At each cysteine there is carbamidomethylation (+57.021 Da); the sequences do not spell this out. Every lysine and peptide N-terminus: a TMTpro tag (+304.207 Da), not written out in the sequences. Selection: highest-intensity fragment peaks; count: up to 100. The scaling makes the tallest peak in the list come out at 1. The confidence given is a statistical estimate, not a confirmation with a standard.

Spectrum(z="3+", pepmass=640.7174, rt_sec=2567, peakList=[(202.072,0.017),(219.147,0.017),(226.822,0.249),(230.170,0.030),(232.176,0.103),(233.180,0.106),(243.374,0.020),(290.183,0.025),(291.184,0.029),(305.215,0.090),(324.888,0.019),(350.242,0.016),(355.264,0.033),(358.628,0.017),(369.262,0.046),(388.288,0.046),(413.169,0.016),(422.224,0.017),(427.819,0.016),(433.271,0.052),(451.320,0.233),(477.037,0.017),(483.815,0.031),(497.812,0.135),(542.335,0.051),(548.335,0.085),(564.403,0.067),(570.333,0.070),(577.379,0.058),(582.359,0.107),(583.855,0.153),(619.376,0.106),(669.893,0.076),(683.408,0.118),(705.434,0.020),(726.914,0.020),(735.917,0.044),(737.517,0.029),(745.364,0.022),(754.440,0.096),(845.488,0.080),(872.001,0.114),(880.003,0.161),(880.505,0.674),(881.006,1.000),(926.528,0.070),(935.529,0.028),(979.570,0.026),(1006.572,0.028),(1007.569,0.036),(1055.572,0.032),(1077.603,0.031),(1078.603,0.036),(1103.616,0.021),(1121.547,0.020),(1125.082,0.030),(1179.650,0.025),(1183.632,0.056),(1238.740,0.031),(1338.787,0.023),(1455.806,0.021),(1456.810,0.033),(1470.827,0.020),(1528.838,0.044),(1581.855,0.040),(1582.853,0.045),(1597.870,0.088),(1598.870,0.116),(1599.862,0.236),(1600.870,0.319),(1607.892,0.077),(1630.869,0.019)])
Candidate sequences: {"KQETAATMK": 0.99}
PTMs: only the fixed ones
Theoretical neutral mass: 1919.1332 Da
Precursor error: -1.5 ppm
Explained intensity: 24%
Backbone bonds with an ion: 8 of 8
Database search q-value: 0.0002
Precursor neutral mass: 1919.130 Da
Residues whose order the peaks leave open: none
What each peak is: {"451.320": "y1", "582.359": "y2", "683.408": "y3", "754.440": "y4", "926.528": "y6", "1055.572": "y7", "1183.632": "y8", "737.517": "b1", "369.262": "b1++", "497.812": "b3++", "548.335": "b4++", "583.855": "b5++", "619.376": "b6++", "1338.787": "b7", "669.893": "b7++", "305.215": "intact tag"}

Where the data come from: Cleaved with trypsin. Instrument of acquisition: Orbitrap Fusion Lumos.